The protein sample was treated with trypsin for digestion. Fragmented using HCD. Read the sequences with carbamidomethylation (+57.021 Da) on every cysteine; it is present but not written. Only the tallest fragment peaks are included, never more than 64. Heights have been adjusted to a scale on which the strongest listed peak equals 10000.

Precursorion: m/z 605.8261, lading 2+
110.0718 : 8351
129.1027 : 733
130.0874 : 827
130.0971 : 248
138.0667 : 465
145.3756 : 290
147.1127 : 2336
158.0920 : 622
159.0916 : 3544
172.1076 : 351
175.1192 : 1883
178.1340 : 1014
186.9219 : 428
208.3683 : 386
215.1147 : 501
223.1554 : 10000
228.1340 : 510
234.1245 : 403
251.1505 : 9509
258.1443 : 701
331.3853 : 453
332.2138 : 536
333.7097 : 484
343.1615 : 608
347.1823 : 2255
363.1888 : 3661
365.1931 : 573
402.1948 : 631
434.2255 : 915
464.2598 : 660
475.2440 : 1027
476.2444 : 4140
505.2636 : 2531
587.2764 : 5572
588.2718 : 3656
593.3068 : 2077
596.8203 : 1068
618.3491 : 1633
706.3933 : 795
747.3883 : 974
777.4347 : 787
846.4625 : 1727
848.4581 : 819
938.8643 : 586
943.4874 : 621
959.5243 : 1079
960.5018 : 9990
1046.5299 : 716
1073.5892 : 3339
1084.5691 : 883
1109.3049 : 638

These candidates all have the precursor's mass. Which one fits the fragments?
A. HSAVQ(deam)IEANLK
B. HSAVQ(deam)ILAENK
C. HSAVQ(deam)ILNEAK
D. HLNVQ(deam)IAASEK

D

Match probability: 99%
Peak labels: a(2) = 223.1554; y(9) = 960.5018; b(2) = 251.1505; imm. H = 110.0718; y(3) = 363.1888; y(10) = 1073.5892; y(5) = 505.2636; y(1) = 147.1127; b(3)-H2O = 347.1823; b(5) = 593.3068; y(8) = 846.4625; y(6) = 618.3491; prec-H2O²⁺ = 596.8203; y(7) = 747.3883; y(4) = 434.2255; y(1)-NH3 = 130.0874; b(8) = 848.4581; b(6) = 706.3933; b(7) = 777.4347; y(1)-H2O = 129.1027; b(10)-H2O = 1046.5299; y(2)-H2O = 258.1443; b(4) = 464.2598; y(9)-NH3 = 943.4874; int(NVQ(deam)) = 343.1615; b(3) = 365.1931; int(LN) = 228.1340